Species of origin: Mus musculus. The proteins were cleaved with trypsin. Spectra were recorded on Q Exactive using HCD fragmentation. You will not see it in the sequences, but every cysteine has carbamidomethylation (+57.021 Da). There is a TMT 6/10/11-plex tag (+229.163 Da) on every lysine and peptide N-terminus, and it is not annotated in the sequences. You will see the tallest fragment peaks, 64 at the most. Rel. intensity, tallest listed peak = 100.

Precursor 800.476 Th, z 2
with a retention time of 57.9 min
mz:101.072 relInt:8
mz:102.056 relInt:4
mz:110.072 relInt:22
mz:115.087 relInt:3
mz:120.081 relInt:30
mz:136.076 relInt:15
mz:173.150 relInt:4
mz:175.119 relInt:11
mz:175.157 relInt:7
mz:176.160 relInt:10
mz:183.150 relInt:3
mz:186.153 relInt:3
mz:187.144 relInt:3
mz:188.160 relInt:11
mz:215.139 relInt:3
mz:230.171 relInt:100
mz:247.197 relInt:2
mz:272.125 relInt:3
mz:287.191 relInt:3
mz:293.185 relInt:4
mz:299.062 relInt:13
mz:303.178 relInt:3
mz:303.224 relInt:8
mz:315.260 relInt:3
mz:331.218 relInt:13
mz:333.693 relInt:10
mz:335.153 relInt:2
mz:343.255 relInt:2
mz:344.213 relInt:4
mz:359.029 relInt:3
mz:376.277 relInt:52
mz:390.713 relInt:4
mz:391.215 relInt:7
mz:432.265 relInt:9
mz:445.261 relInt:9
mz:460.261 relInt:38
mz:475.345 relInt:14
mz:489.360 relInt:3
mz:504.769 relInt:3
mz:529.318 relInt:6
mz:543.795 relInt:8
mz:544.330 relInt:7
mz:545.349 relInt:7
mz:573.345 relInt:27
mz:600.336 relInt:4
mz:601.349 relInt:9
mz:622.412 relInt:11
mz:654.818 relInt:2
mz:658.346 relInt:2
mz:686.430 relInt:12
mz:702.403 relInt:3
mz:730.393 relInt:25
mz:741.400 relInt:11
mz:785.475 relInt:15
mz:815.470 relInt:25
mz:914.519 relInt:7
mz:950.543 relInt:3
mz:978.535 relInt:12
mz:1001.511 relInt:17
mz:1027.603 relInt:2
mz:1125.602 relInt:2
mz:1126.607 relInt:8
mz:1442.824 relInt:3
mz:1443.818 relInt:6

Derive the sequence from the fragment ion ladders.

The precursor appears at m/z 800.476 with charge 2+; its neutral mass is 1598.937 Da.

y series (read from the C-terminus; start 19.018, water plus a proton):
y1 376.277: +357.259 = K(+229.16)
y2 475.345: +99.068 = V
y3 622.412: +147.067 = F
y4 785.475: +163.063 = Y
y5 914.519: +129.044 = E
y6 1027.603: +113.084 = L/I
Final y -> MH+: 572.34 = a gap, left open

Here is the b series, read from the N-terminus and starting from a proton (1.007):
b1 331.218: +330.211 = T with the terminal +229.16
b2 460.261: +129.043 = E
b3 573.345: +113.084 = L/I
b4 686.430: +113.085 = L/I
b5 815.470: +129.040 = E
b6 978.535: +163.065 = Y
b7 1125.602: +147.067 = F
(MH+ - H2O) less the final b ion: 456.33 = possibly K(+229.16) + V

TELLEYFVK, calculated mass 1598.933 Da, is the peptide that was matched. Caveat: nothing in these steps tells L from I.

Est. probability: 0.99
Peak annotations:
  376.277 y1
  475.345 y2
  622.412 y3
  785.475 y4
  914.519 y5
  1027.603 y6
  331.218 b1
  460.261 b2
  573.345 b3
  686.430 b4
  815.470 b5
  978.535 b6
  1125.602 b7
  303.224 a1
  432.265 a2
  545.349 a3
  950.543 a6
  102.056 Imm-E
  120.081 Imm-F
  136.076 Imm-Y
  230.171 whole tag